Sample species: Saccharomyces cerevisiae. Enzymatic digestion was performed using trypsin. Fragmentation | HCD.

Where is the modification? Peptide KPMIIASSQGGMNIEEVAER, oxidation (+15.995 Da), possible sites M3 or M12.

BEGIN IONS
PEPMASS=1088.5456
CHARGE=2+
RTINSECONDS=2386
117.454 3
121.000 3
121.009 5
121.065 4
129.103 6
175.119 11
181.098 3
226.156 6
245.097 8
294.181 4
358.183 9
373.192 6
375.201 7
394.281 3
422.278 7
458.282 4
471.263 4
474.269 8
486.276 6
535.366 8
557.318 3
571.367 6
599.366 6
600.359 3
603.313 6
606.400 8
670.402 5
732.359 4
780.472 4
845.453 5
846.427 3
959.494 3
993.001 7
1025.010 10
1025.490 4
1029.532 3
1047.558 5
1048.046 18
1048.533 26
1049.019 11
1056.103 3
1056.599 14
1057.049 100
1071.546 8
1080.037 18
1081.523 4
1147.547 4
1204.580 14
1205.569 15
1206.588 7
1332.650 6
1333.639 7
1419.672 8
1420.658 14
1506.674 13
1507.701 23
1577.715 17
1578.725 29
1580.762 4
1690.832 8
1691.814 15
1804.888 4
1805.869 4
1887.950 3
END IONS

KPM[Oxidation]IIASSQGGMNIEEVAER, modified at M3. The ion evidence from y11 at 1204.580, y14 at 1506.674 and y15 at 1577.715 matches a modified M3 and not a modification on M12.

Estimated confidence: near certain
Annotation:
ion	m/z
y1	175.119
b2	226.156
int(PM[Oxidation]I)	358.183
b3	373.192
y3	375.201
b4-CH4SO	422.278
a4	458.282
int(PM[Oxidation]II)	471.263
y4	474.269
b4	486.276
b5-CH4SO	535.366
a5	571.367
b5	599.366
y5	603.313
b6-CH4SO	606.400
b6	670.402
y6	732.359
y7	845.453
y8	959.494
b10	1029.532
parent-NH3++	1080.037
y10	1147.547
y11	1204.580
y12	1332.650
y13	1419.672
y14	1506.674
y15	1577.715
y15 M+1	1578.725
y16	1690.832